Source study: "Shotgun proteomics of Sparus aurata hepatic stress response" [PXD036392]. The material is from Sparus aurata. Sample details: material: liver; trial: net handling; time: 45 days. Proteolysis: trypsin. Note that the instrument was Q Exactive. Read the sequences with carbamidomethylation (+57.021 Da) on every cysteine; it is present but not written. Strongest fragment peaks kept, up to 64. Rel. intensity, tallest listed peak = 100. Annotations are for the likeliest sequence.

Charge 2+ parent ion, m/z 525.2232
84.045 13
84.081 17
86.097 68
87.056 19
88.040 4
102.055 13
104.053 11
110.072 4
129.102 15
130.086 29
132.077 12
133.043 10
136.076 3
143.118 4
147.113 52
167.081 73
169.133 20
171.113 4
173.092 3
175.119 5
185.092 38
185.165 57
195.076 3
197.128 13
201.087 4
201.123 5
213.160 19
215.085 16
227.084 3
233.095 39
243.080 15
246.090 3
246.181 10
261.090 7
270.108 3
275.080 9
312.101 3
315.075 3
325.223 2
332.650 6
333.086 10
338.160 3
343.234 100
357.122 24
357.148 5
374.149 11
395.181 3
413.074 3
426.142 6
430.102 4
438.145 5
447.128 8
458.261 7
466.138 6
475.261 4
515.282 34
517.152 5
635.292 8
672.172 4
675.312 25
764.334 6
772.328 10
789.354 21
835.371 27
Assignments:
| m/z | ion |
|---|---|
| 147.113 | y1 +K |
| 246.181 | y2 +V |
| 343.234 | y3 +P |
| 458.261 | y4 +D |
| 515.282 | y5 +G |
| 675.312 | y6 +C |
| 338.160 | y6++ |
| 789.354 | y7 +N |
| 395.181 | y7++ |
| 261.090 | b2 +EM |
| 129.102 | y1-H2O |
| 130.086 | y1-NH3 |
| 325.223 | y3-H2O |
| 772.328 | y7-NH3 |
| 243.080 | b2-H2O |
| 357.122 | b3-H2O |
| 517.152 | b4-H2O |
| 102.055 | a1 |
| 233.095 | a2 |
| 169.133 | internal PV-CO |
| 197.128 | internal PV |
| 246.090 | internal MN |
| 270.108 | internal GDP |
| 275.080 | internal NC |
| 333.086 | internal CGD |
| 447.128 | internal NCGD |
| 84.045 | immonium E-H2O |
| 84.081 | immonium K-NH3 |
| 87.056 | immonium N |
| 88.040 | immonium D |
| 104.053 | immonium M |
| 133.043 | immonium C(cam) |
Best match: EMNCGDPVK, probability 99%
Modifications: only the fixed ones; Bonds covered: 7 of 8; Measured neutral mass: 1048.432 Da; Order not fixed by the main ion series: E1-M2